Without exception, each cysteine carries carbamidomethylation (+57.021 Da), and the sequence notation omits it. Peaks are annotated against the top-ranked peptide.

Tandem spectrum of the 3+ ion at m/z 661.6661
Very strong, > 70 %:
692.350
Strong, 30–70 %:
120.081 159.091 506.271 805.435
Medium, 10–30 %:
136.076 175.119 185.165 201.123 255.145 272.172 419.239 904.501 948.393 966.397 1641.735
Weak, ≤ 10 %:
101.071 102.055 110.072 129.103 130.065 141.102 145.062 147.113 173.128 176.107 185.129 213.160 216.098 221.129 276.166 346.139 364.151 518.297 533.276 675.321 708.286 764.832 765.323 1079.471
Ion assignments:
ion	m/z
y5	692.350
y6	805.435
imm(F)	120.081
y4	506.271
imm(W)	159.091
y7	904.501
y2	272.172
y2-NH3	255.145
int(LV-CO)	185.165
y3	419.239
y1	175.119
b9-H2O	948.393
b9	966.397
a2	221.129
b3	364.151
int(LV)	213.160
y5-NH3	675.321
b3-H2O	346.139
int(AL)	185.129
Peptide: FTDITDDSALVIWSFPR
Posterior probability: 99%
Modifications: none
Chemical formula: C92H135N21O28
Monoisotopic mass: 1981.9785 Da
Precursor mass error: -1.0 ppm
Bond coverage: 9 of 16
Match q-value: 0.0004
Protein: Fibronectin (fn1b, A2CEW3)
Residues: 1007-1023
Neutral mass: 1981.976 Da

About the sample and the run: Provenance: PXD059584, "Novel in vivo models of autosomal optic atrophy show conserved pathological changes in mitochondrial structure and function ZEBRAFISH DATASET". Sample source (organism): Danio rerio. Conditions of this sample: material: larval heads. Protein digestion was performed with trypsin. Source instrument: Q Exactive. Peaks come from MaxQuant's processed lists, in which most multiply charged fragments are given as 1+.